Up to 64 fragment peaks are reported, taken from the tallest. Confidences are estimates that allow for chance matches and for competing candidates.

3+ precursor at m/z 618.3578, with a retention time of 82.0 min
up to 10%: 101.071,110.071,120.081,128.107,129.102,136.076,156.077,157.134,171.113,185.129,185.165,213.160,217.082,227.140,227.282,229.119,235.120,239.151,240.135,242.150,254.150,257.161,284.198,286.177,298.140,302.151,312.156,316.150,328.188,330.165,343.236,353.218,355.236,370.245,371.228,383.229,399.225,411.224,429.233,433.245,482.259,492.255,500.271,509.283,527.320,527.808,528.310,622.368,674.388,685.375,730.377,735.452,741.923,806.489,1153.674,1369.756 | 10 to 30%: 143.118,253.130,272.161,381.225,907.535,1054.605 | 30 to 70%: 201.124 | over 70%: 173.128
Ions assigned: [(173.13, "a2"), (201.12, "b2"), (272.16, "b3"), (253.13, "y2"), (143.12, "int AV-CO"), (1054.61, "y9"), (907.54, "y8"), (381.23, "y3"), (120.08, "immonium F"), (171.11, "int AV"), (622.37, "y5"), (735.45, "y6"), (156.08, "y1"), (330.17, "int LDT"), (312.16, "int LDT-H2O"), (806.49, "y7"), (509.28, "y4"), (242.15, "int LQ"), (235.12, "y2-H2O"), (298.14, "int DTV-H2O"), (257.16, "int QK"), (229.12, "int LD"), (217.08, "int DT"), (185.17, "int VL-CO"), (110.07, "immonium H"), (371.23, "b4"), (101.07, "immonium Q"), (429.23, "int VLDT"), (213.16, "int VL"), (492.26, "y4-NH3"), (353.22, "b4-H2O"), (185.13, "int LA"), (433.25, "int FTAL"), (286.18, "int TAL"), (355.24, "int LLQ"), (528.31, "y9++ isotope"), (284.20, "int LAV"), (157.13, "int LA-CO"), (328.19, "int VLD"), (1369.76, "y12"), (741.92, "y13++"), (370.25, "int LQK"), (685.38, "y12++"), (316.15, "int DTV"), (343.24, "a4"), (527.81, "y9++"), (1153.67, "y10"), (254.15, "b3-H2O"), (399.23, "int AVLD")]
Likeliest peptide: SLAVLDTVFTALLQKPH (almost certain, 99%)
Modified residues: none; Calculated monoisotopic mass: 1852.0458 Da; Precursor error: +3.1 ppm; Cleavages seen: 14 of 16; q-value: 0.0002; Observed mass: 1852.052 Da

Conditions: Proteins were subjected to digestion with trypsin. Note that fragmentation was by HCD.